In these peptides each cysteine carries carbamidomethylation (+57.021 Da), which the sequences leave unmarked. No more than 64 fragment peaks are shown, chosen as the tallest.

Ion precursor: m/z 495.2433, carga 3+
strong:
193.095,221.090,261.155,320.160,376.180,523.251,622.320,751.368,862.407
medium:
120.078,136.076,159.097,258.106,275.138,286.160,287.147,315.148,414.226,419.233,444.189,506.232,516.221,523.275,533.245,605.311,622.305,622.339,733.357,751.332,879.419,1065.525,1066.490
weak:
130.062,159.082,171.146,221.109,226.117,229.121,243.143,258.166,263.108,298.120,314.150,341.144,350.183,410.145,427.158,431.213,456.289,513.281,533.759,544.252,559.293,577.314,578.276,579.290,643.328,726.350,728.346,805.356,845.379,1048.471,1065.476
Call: GYVVWQEVFDNK
How sure: 0.99
Error: -4.2 ppm | Intensity explained: 63% | Species: Homo sapiens
Labelled peaks: {"immonium F": 120.078, "immonium Y": 136.076, "a2": 193.095, "b2": 221.090, "y2-H2O": 243.143, "int QE": 258.106, "y2": 261.155, "b3": 320.160, "y3": 376.180, "b4": 419.233, "y7-H2O 2+": 431.213, "int WQE": 444.189, "y4-NH3": 506.232, "int VVWQ": 513.281, "y4": 523.251, "y8 2+": 533.245, "a5": 577.314, "b5": 605.311, "y5": 622.320, "b6": 733.357, "y6": 751.368, "b7-NH3": 845.379, "b7": 862.407, "y7": 879.419, "y8-NH3": 1048.471}

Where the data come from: Sample species: Homo sapiens. The protease here was trypsin. Instrument: TripleTOF 5600.